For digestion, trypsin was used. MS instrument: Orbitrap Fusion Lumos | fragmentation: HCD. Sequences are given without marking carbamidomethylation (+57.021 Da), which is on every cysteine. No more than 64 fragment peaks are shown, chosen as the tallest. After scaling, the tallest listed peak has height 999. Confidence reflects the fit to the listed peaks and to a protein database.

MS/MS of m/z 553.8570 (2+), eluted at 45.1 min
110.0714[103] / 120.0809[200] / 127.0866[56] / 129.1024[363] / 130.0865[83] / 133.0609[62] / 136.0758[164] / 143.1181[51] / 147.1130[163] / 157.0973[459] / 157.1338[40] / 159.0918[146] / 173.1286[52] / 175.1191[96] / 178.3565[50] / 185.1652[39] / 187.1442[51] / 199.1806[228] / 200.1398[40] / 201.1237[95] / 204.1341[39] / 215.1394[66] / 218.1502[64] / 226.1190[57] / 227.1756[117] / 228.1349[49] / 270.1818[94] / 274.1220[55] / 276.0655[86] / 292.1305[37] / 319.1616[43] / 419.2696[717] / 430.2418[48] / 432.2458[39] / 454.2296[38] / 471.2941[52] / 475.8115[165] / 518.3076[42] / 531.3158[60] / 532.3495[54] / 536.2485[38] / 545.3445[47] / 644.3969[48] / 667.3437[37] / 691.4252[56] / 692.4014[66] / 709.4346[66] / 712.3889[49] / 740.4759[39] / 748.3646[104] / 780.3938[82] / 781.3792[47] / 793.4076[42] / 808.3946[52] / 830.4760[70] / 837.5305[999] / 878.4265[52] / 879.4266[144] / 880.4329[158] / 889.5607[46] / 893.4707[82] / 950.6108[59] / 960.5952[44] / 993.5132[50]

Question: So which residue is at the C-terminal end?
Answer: That is lysine (K).

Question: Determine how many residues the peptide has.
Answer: 10 residues long.

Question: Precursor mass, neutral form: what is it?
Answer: Evaluating 2 × (m/z − 1.00728) gives 1105.699 Da.

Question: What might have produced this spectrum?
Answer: [+43.0058]-LLPLRPGVAK [90%]

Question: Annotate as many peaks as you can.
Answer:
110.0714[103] [unassigned] / 120.0809[200] [unassigned] / 127.0866[56] [unassigned] / 129.1024[363] [a1] / 130.0865[83] [y1-NH3] / 133.0609[62] [unassigned] / 136.0758[164] [unassigned] / 143.1181[51] [unassigned] / 147.1130[163] [y1] / 157.0973[459] [b1] / 157.1338[40] [unassigned] / 159.0918[146] [unassigned] / 173.1286[52] [unassigned] / 175.1191[96] [unassigned] / 178.3565[50] [unassigned] / 185.1652[39] [unassigned] / 187.1442[51] [unassigned] / 199.1806[228] [unassigned] / 200.1398[40] [y2-H2O] / 201.1237[95] [y2-NH3] / 204.1341[39] [unassigned] / 215.1394[66] [unassigned] / 218.1502[64] [y2] / 226.1190[57] [unassigned] / 227.1756[117] [unassigned] / 228.1349[49] [internal GVA] / 270.1818[94] [b2] / 274.1220[55] [unassigned] / 276.0655[86] [unassigned] / 292.1305[37] [unassigned] / 319.1616[43] [unassigned] / 419.2696[717] [y8²⁺] / 430.2418[48] [unassigned] / 432.2458[39] [unassigned] / 454.2296[38] [unassigned] / 471.2941[52] [y5] / 475.8115[165] [y9²⁺] / 518.3076[42] [unassigned] / 531.3158[60] [unassigned] / 532.3495[54] [unassigned] / 536.2485[38] [unassigned] / 545.3445[47] [precursor-NH3²⁺] / 644.3969[48] [unassigned] / 667.3437[37] [unassigned] / 691.4252[56] [unassigned] / 692.4014[66] [unassigned] / 709.4346[66] [unassigned] / 712.3889[49] [unassigned] / 740.4759[39] [y7] / 748.3646[104] [unassigned] / 780.3938[82] [unassigned] / 781.3792[47] [unassigned] / 793.4076[42] [unassigned] / 808.3946[52] [unassigned] / 830.4760[70] [unassigned] / 837.5305[999] [y8] / 878.4265[52] [unassigned] / 879.4266[144] [unassigned] / 880.4329[158] [unassigned] / 889.5607[46] [b8] / 893.4707[82] [unassigned] / 950.6108[59] [y9] / 960.5952[44] [b9] / 993.5132[50] [unassigned]

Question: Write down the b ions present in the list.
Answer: b1, b2, b8 and b9.